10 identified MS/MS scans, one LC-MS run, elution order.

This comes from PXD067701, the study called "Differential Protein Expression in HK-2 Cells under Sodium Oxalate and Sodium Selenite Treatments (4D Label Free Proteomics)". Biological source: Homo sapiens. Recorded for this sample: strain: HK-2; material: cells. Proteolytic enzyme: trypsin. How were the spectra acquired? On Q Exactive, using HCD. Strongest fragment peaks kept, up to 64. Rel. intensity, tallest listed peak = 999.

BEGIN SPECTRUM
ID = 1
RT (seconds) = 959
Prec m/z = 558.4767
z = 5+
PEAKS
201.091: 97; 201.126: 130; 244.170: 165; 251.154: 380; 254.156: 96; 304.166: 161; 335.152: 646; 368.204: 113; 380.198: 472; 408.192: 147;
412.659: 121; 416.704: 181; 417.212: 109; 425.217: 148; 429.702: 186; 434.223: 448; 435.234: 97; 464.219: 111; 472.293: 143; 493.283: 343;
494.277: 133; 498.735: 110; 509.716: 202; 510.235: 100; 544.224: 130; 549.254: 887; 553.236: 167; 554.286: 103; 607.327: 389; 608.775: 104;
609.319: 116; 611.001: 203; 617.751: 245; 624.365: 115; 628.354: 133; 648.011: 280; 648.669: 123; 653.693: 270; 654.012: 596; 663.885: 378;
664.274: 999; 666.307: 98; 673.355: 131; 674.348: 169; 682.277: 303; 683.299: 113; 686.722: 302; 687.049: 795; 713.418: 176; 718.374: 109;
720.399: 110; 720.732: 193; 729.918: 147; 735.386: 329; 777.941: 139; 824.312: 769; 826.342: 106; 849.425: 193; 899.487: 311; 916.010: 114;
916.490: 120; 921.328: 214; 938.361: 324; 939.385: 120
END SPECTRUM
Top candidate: HAATHGPADC[Carbamidomethyl]SEEVAEVKPKPETEAK
Assignment confidence: 90%
Modifications: carbamidomethylation on C10
Annotated peaks: {"y2-17": 201.126, "b9^2": 429.702, "b10^2": 509.716, "b11-18^2": 544.224, "b11^2": 553.236, "b12^2": 617.751, "y11^2": 628.354, "y12^2": 663.885, "y6": 674.348, "b13^2": 682.277, "y13^2": 713.418, "y14^2": 777.941, "y8": 899.487}

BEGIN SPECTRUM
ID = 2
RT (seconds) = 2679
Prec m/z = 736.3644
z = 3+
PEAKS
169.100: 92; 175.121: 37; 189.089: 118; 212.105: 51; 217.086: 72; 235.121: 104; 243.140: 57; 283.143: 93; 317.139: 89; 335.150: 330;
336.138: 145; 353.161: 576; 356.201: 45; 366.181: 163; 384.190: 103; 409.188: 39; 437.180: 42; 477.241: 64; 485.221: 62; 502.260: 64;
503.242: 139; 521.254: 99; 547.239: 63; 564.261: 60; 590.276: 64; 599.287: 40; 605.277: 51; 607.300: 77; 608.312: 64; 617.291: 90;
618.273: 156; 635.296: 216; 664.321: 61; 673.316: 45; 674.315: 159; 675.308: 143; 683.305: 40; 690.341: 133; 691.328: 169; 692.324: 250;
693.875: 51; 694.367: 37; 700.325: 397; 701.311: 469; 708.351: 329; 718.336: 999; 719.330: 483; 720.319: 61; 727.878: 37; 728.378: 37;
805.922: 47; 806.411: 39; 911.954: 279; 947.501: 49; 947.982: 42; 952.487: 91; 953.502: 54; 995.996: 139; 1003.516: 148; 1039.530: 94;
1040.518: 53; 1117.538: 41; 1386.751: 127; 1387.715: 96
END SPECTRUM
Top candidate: SEPAPDSHPHLSPEALGYFR
Assignment confidence: 90%
Modifications: none
Annotated peaks: {"y1": 175.121, "a2": 189.089, "b2": 217.086, "y12^2": 693.875, "y14^2": 805.922, "y16^2": 911.954, "y8": 952.487, "y18^2": 995.996, "y9": 1039.530, "y12": 1386.751}

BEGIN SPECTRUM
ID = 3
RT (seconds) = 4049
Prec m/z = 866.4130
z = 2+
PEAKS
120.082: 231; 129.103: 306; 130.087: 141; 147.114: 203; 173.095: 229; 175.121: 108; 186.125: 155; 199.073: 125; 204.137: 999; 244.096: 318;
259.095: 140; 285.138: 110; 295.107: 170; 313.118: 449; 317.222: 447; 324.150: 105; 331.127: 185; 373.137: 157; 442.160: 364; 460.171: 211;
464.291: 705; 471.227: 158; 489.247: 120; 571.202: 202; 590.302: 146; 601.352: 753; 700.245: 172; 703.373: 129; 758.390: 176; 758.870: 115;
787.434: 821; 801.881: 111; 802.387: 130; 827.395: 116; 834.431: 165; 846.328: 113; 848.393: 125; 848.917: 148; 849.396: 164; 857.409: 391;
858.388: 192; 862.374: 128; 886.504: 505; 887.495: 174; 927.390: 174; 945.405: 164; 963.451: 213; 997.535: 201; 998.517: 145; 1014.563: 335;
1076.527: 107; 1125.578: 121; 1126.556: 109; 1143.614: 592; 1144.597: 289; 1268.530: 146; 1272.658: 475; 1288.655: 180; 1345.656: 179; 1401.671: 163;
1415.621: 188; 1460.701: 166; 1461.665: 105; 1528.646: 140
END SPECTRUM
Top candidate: ESNEEEQVWHFLGK
Assignment confidence: 99%
Modifications: none
Annotated peaks: {"immonium F": 120.082, "y1-18": 129.103, "y1-17": 130.087, "y1": 147.114, "y2-18": 186.125, "b2-18": 199.073, "y2": 204.137, "int(NE)": 244.096, "int(EE)": 259.095, "int(HF)": 285.138, "b3-18": 313.118, "y3": 317.222, "int(WH)": 324.150, "b3": 331.127, "int(NEE)": 373.137, "b4-18": 442.160, "b4": 460.171, "y4": 464.291, "b5-18": 571.202, "y5": 601.352, "b6-18": 700.245, "y6": 787.434, "y13^2": 801.881, "y13^2 13C": 802.387, "b7": 846.328, "prec-18^2": 857.409, "y7": 886.504, "b8-18": 927.390, "y8-17": 997.535, "y8": 1014.563, "y9": 1143.614, "b10": 1268.530, "y10": 1272.658, "b11": 1415.621}

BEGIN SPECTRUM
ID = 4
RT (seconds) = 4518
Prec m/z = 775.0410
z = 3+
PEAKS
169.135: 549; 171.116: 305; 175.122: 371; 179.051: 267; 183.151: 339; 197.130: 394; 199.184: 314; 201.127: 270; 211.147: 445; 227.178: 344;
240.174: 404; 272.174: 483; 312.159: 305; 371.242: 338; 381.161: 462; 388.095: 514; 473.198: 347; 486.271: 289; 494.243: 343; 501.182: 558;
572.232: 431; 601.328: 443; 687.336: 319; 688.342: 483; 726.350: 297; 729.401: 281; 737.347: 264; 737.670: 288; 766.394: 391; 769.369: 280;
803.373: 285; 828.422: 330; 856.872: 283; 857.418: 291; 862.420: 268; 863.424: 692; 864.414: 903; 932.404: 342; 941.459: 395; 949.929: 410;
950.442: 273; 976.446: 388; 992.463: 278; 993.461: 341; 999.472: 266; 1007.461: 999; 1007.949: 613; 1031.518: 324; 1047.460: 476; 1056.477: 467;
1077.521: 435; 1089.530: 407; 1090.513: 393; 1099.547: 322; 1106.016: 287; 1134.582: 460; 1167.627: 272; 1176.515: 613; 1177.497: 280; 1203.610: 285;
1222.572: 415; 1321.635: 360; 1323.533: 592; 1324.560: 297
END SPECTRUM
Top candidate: LPVDSVFNKFEDEDSDDVPR
Assignment confidence: 90%
Modifications: none
Annotated peaks: {"y1": 175.122, "a2": 183.151, "b2": 211.147, "y2": 272.174, "y3": 371.242, "y4": 486.271, "b12-18^2": 687.336, "y6": 688.342, "prec-17^3": 769.369, "y14^2": 856.872, "y8": 932.404, "y16^2": 949.929, "y17^2": 1007.461, "y11": 1323.533}

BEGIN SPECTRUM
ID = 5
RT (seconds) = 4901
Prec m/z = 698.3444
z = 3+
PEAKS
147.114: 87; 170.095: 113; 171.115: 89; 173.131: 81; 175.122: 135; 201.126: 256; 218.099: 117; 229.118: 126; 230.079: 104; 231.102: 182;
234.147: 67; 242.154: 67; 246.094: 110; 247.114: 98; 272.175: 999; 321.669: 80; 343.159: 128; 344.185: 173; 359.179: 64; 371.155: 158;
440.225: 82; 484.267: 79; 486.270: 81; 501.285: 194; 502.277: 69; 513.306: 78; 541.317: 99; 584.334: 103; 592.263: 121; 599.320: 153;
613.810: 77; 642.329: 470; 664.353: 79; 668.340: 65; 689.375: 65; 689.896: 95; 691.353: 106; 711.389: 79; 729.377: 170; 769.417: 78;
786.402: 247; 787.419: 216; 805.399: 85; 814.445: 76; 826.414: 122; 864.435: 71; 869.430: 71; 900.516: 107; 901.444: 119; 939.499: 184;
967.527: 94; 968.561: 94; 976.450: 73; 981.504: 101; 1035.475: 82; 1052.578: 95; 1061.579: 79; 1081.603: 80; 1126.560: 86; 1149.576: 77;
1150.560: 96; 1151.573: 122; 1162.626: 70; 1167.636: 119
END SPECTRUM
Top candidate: AVTQISVDLMDDYPASDPR
Assignment confidence: 90%
Modifications: none
Annotated peaks: {"b2": 171.115, "y1": 175.122, "y2": 272.175, "y6^2": 321.669, "b5": 513.306, "y6": 642.329, "y7": 805.399, "b8": 814.445}

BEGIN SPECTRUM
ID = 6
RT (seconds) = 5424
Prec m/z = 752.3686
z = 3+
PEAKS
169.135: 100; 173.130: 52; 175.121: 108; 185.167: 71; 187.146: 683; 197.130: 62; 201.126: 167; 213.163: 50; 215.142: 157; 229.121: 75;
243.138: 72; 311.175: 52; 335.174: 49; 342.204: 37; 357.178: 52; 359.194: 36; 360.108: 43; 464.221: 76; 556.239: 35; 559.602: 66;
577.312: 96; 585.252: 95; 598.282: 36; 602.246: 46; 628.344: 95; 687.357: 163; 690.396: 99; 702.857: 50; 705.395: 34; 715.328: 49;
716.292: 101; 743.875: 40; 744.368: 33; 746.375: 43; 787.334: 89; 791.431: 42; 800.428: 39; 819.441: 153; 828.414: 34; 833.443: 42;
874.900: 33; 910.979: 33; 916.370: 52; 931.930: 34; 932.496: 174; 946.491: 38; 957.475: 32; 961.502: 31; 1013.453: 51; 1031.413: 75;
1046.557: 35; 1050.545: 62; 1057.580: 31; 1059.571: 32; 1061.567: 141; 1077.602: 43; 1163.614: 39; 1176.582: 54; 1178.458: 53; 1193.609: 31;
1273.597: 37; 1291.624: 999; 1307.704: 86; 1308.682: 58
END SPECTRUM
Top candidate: VLTAVHGIQSAFDEAMSYC[Carbamidomethyl]R
Assignment confidence: 90%
Modifications: carbamidomethylation on C19
Annotated peaks: {"y1": 175.121, "a2": 185.167, "b2": 213.163, "y4": 585.252, "y5": 716.292, "prec-18^3": 746.375, "y6": 787.334, "y7": 916.370, "y18-17^2": 1013.453, "y8": 1031.413, "b11": 1077.602, "y9": 1178.458}

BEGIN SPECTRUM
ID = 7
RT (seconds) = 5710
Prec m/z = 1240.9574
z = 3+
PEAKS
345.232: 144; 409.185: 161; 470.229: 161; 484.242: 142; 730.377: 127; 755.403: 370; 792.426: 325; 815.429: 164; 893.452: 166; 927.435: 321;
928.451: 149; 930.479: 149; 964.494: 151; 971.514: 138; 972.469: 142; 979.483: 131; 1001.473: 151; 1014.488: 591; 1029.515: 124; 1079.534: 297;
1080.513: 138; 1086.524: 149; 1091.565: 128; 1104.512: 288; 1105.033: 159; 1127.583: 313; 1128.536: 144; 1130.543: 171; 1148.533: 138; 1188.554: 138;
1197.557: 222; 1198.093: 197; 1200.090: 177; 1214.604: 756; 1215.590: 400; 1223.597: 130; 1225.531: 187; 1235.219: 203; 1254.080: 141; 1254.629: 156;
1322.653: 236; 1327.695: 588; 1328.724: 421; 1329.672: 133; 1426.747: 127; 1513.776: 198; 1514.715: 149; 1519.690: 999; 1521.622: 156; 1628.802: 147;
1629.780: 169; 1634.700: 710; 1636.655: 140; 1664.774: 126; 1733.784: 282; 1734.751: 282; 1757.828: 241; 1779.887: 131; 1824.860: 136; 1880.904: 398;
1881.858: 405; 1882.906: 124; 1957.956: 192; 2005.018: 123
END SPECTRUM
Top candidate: HVGDLGNVTADKDGVADVSIEDSVISLSGDHC[Carbamidomethyl]IIGR
Assignment confidence: 90%
Modifications: carbamidomethylation on C32
Annotated peaks: {"b4": 409.185, "y6": 755.403, "b9": 893.452, "y8": 927.435, "b10": 964.494, "y18^2": 979.483, "y9": 1014.488, "y20^2": 1086.524, "b22^2": 1104.512, "y10": 1127.583, "b24-18^2": 1188.554, "b24^2": 1197.557, "y23^2": 1200.090, "y11": 1214.604, "b13": 1322.653, "y12": 1327.695, "y13": 1426.747, "y14": 1513.776, "y15": 1628.802, "b17": 1664.774, "y16": 1757.828, "y18": 1957.956}

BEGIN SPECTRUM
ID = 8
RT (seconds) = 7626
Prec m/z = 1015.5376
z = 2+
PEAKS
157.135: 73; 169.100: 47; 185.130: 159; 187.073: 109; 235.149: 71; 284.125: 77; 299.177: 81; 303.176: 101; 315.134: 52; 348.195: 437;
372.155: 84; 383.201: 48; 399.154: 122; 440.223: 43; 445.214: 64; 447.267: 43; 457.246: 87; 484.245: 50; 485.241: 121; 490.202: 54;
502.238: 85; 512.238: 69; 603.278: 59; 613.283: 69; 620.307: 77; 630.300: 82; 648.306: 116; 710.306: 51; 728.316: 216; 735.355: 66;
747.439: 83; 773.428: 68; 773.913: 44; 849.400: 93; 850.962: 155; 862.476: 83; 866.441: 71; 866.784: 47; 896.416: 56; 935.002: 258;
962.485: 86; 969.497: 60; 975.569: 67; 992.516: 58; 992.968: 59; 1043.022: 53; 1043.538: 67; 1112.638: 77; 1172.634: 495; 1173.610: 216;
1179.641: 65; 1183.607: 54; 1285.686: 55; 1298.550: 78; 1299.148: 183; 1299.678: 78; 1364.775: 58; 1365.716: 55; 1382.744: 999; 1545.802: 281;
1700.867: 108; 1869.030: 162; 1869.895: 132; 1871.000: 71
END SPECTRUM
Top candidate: GEQGLYPLPLLNSTLDDGK
Assignment confidence: 99%
Modifications: none
Annotated peaks: {"b2": 187.073, "int(QGL)": 299.177, "b3": 315.134, "b4": 372.155, "a5": 457.246, "b5": 485.241, "a6": 620.307, "b6-18": 630.300, "b6": 648.306, "y7": 735.355, "y14^2": 773.428, "y8": 849.400, "y9": 962.485, "y11": 1172.634, "y13-18": 1364.775, "b13-17": 1365.716, "b13": 1382.744, "y14": 1545.802}

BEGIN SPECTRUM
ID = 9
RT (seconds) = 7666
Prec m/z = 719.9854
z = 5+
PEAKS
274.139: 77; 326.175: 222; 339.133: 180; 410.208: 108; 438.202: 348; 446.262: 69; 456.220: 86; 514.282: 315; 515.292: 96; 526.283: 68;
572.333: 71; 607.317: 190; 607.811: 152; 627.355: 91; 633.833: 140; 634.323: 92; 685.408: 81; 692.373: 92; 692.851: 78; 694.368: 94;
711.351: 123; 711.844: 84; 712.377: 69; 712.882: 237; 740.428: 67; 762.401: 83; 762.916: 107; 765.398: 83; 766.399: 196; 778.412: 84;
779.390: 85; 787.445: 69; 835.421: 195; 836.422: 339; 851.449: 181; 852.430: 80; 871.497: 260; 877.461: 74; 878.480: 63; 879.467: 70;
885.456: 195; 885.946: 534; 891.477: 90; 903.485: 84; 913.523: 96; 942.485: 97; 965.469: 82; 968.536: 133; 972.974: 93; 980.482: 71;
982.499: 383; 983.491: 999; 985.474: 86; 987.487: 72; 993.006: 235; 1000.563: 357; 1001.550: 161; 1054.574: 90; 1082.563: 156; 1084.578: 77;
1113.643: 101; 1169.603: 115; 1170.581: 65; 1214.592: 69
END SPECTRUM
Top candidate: KGHELVNIYC[Carbamidomethyl]PIVVSNAGLFNTYEHLLPGNAR
Assignment confidence: 90%
Modifications: carbamidomethylation on C10
Annotated peaks: {"b8^2": 446.262, "y5": 514.282, "b10^2": 607.811, "y6": 627.355, "y12^2": 692.851, "b12^2": 712.882, "y7": 740.428, "b13^2": 762.401, "y13^2": 766.399, "b7": 778.412, "y15^2": 851.449, "b16-18^2": 903.485, "y18^2": 987.487, "b9": 1054.574, "y10": 1169.603, "b10": 1214.592}

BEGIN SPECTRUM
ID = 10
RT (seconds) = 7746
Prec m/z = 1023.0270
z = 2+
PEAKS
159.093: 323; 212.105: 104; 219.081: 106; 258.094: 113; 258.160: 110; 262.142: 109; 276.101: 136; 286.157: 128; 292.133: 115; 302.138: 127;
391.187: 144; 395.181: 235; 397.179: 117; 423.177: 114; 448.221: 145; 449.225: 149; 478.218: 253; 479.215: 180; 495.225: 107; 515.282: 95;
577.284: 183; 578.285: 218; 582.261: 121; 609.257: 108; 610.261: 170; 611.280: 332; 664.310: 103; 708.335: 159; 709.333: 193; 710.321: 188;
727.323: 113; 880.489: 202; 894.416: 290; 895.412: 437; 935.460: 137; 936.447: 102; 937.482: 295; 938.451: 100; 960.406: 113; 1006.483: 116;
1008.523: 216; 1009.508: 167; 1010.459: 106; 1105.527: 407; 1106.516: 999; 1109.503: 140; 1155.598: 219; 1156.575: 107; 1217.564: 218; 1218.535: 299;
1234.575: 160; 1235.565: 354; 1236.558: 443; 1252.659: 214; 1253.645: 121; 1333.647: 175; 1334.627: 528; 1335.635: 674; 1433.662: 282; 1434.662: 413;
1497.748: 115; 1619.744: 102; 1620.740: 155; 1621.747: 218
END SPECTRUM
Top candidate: SVDVFGSTPFQPFLTSTSK
Assignment confidence: 90%
Modifications: none
Annotated peaks: {"b3": 302.138, "y8": 880.489, "y9": 1008.523, "y10": 1155.598, "y11": 1252.659, "y14": 1497.748}